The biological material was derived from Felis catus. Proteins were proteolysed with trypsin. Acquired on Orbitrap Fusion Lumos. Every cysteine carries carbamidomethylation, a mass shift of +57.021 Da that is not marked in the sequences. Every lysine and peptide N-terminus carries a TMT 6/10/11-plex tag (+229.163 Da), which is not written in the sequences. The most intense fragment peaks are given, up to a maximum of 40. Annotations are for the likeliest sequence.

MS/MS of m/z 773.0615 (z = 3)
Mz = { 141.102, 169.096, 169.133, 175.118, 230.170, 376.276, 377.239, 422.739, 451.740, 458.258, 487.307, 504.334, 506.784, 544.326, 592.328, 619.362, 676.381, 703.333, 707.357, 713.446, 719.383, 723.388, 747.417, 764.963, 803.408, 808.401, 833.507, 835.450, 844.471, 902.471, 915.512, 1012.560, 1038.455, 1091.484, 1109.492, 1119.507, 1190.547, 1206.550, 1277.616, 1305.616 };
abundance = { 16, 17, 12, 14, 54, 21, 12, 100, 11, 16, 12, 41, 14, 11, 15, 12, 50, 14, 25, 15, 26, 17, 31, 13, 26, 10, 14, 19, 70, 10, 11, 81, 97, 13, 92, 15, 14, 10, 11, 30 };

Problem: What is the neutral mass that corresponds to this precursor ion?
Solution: By the relation M = (m/z − 1.00728) × 3, M is 2316.163 Da.

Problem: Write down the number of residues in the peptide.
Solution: Peptide length = 18 residues.

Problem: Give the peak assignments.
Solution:
int(AP-CO)	141.102
int(AP)	169.096
tag ion	230.170
y1	376.276
b1	377.239
y6^2	422.739
y7^2	458.258
y2-NH3	487.307
y2	504.334
y8^2	506.784
b3	592.328
y3	619.362
y4	676.381
b4	707.357
y5	747.417
b5	808.401
y6	844.471
y7	915.512
y8	1012.560
b7	1038.455
b8-H2O	1091.484
b8	1109.492
b9	1206.550
a10	1277.616
b10	1305.616

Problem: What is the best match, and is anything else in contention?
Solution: {"FSQDTDDAPVPAPAGDQK": 0.99}